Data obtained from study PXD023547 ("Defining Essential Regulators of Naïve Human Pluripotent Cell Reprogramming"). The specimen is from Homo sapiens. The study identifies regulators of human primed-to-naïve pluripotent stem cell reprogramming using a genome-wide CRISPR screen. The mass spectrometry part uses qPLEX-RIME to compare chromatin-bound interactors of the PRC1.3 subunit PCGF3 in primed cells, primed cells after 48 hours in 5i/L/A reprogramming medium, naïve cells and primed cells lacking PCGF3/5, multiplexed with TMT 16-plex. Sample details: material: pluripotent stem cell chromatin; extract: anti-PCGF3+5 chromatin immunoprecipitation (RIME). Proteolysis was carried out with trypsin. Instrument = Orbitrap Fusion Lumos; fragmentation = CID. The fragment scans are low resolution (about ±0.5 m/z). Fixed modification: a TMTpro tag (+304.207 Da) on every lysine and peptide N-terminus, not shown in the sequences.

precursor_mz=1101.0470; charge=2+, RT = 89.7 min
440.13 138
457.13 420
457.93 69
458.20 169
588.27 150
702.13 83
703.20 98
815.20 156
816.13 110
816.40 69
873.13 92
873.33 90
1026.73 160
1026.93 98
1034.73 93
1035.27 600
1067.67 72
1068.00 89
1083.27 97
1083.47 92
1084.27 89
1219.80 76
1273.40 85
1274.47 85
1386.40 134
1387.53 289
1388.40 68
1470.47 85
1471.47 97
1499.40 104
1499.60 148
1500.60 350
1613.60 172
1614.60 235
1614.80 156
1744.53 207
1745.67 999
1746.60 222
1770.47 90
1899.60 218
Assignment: DQQSAFYEILNMPNLN [fairly high, 90%]
Mods: only the fixed ones
Elemental formula: C91[13C]7H150N22[15N]2O31S
Precursor mass error: -0.0 ppm
Explained intensity: 27%
Source protein: Immunoglobulin G-binding protein A (spa, P38507)
Protein positions: 103-118
Taxon: Staphylococcus aureus
Precursor neutral mass: 2200.079 Da
Termini: one end was not made by the enzyme
Order taken from the database: D1-E8, P13-N16
Explained peaks: y4 = 457.13, b12 = 1744.53, b11 = 1613.60, y7 = 815.20, y5 = 588.27, b10 = 1499.60, y4-NH3 = 440.13, b9 = 1386.40, b8 = 1273.40, b8 13C = 1274.47, y6 = 702.13, y4 13C = 457.93